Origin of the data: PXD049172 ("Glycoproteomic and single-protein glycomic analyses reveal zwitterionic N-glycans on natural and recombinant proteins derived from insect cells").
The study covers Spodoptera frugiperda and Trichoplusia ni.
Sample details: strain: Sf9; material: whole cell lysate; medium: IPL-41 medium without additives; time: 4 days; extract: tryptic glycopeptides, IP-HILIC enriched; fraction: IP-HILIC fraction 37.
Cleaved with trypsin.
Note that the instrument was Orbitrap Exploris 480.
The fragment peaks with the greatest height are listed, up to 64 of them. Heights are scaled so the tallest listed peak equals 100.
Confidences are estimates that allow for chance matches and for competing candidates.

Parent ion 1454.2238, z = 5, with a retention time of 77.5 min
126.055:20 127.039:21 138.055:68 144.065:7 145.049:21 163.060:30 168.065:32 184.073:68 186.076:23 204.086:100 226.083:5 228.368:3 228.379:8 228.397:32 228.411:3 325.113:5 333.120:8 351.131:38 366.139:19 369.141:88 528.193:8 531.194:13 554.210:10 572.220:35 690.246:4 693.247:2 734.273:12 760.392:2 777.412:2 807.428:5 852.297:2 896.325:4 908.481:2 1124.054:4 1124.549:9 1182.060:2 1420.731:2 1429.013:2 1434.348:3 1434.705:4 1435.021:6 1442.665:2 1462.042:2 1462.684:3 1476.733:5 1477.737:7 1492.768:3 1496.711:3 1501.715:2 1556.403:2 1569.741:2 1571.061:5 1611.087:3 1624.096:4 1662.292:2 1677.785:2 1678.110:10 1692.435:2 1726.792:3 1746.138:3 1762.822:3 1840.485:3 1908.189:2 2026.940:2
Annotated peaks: -
Candidate sequences: not identified